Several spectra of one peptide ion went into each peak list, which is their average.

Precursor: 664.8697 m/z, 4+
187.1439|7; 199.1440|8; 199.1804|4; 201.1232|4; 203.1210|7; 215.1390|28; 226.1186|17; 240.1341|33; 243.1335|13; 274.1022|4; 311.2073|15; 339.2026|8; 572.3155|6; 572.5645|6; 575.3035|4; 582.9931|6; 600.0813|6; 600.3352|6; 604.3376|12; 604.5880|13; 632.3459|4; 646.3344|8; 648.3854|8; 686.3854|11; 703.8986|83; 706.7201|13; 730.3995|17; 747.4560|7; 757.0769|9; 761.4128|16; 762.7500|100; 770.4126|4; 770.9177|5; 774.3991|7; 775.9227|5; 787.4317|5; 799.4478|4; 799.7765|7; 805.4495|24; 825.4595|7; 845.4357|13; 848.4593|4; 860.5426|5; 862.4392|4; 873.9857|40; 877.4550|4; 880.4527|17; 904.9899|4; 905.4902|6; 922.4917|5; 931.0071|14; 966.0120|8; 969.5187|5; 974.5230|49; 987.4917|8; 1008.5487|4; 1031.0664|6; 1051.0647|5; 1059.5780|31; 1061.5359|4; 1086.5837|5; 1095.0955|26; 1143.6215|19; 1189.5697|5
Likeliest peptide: IEKPAGISNPKDFRNEIVNFVLR [99%]
Modified residues: none | Molecular formula: C120H194N34O34 | Theoretical neutral mass: 2655.4497 Da | Matched intensity: 71% | Cleavages seen: 15 of 22 | Protein match: Serine/threonine kinase YeaG (yeaG, P0ACY3) | Organism: Escherichia coli | Order not fixed by the main ion series: F13-E16, N19-R23
What each peak is: {"internal IS": 201.1232, "a2": 215.1390, "internal PAG": 226.1186, "b2": 243.1335, "internal PAGI": 339.2026, "y20^4+": 572.3155, "y20^4+ iso1": 572.5645, "y14^3+": 582.9931, "y21^4+": 604.3376, "y21^4+ iso1": 604.5880, "y5": 648.3854, "y11^2+": 703.8986, "y18^3+": 706.7201, "y19^3+": 730.3995, "y6": 747.4560, "y12^2+": 761.4128, "y20^3+": 762.7500, "y21^3+": 805.4495, "y13^2+": 825.4595, "y22^3+": 848.4593, "y7": 860.5426, "y14^2+": 873.9857, "y15-NH3^2+": 922.4917, "y15^2+": 931.0071, "y16-NH3^2+": 966.0120, "y16^2+": 974.5230, "y17^2+": 1031.0664, "y18-NH3^2+": 1051.0647, "y18^2+": 1059.5780, "y19^2+": 1095.0955, "y20^2+": 1143.6215}

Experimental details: Organism(s): Escherichia coli. Ion dissociation was performed by HCD.